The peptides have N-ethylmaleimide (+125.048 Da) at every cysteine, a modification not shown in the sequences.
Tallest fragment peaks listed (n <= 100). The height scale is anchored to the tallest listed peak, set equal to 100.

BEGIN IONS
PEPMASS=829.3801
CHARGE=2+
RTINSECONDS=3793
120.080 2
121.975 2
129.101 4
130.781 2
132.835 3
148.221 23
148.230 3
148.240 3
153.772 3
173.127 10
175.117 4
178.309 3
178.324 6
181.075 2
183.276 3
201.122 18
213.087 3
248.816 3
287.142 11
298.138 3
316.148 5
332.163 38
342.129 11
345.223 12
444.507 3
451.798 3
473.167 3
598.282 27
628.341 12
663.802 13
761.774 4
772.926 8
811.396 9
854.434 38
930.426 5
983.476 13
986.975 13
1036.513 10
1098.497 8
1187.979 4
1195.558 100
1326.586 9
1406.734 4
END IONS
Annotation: y1+ +R at 175.117, y3+ +IG at 345.223, y6+ +PAD at 628.341, y8+ +PE at 854.434, y9+ +E at 983.476, y10+ +D at 1098.497, y11+ +P at 1195.558, y11++ at 598.282, y12+ +M at 1326.586, y12++ at 663.802, b2+ +SL at 201.122, b3+ +M at 332.163, a2+ at 173.127, internal-PD at 213.087, internal-EPA at 298.138, internal-PDE at 342.129, internal-MPDE at 473.167
ID: SLMMPDEPEPADIGR [near certain]
Mods: none
Monoisotopic mass: 1656.7487 Da
Precursor mass error: -1.9 ppm
Matched intensity: 70%
Bond coverage: 9 of 14
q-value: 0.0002
Precursor neutral mass: 1656.746 Da
Peptide ends: one end was not made by the enzyme
Order taken from the database: S1-L2, P8-E9, P10-D12, I13-G14

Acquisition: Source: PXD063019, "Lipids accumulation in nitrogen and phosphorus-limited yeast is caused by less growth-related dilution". The study covers Yarrowia lipolytica and Rhodotorula toruloides. Recorded for this sample: strain: IFO0880; material: cells; method: label-free data-dependent acquisition, Orbitrap Fusion Lumos. The enzyme used for digestion was trypsin. Fragmentation method: HCD.